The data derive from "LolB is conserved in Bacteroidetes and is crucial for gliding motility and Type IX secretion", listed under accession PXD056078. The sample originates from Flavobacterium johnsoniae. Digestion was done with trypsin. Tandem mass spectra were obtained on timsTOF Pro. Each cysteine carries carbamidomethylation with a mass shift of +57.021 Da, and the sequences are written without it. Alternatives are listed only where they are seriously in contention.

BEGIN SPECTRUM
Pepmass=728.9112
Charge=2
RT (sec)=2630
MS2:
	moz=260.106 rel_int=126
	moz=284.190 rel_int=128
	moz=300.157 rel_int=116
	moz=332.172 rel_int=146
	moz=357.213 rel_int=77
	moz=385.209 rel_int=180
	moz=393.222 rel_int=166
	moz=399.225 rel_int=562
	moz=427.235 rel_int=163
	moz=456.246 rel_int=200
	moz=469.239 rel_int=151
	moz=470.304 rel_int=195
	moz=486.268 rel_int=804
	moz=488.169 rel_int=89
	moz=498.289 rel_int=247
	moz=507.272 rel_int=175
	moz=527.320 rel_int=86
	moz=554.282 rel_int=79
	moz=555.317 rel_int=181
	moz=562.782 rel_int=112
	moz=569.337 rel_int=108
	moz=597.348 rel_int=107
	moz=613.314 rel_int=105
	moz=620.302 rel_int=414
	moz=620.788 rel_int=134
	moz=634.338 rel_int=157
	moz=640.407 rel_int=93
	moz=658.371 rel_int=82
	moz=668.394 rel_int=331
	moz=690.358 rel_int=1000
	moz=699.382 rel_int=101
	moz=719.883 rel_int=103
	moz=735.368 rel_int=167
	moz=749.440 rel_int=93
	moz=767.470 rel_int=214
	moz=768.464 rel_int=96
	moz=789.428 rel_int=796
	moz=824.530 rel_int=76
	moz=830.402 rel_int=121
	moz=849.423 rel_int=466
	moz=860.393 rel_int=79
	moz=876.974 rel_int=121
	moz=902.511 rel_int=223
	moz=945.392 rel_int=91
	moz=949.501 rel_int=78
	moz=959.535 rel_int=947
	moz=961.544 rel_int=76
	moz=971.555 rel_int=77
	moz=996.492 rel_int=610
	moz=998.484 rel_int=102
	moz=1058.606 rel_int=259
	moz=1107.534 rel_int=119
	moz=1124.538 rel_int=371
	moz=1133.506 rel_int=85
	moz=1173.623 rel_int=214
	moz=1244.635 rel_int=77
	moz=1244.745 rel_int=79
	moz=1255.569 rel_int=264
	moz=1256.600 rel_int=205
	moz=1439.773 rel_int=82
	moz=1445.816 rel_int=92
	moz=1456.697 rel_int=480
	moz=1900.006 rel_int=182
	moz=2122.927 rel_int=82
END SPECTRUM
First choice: VLADVGLVGFPNAGK
How sure: high
Mods: none | Elemental formula: C67H109N17O19 | Backbone bonds with an ion: 7 of 14 | Protein match: GTPase Obg (obg, A5FMX0) | Residues: 161-175 | Residues the ladder does not order: V1-A3, G9-F10, P11-K15
Explained peaks: 486.268 y5, 690.358 y7, 789.428 y8, 902.511 y9, 959.535 y10, 1058.606 y11, 1173.623 y12, 399.225 b4, 498.289 b5, 555.317 b6, 668.394 b7, 767.470 b8, 971.555 b10, 469.239 y5-17, 527.320 a6, 640.407 a7, 300.157 internal LAD, 385.209 internal DVGL
Likely interfering peptide: SIMQFNDINAFR [z=2] - 393.222 y3, 507.272 y4, 849.423 y7, 996.492 y8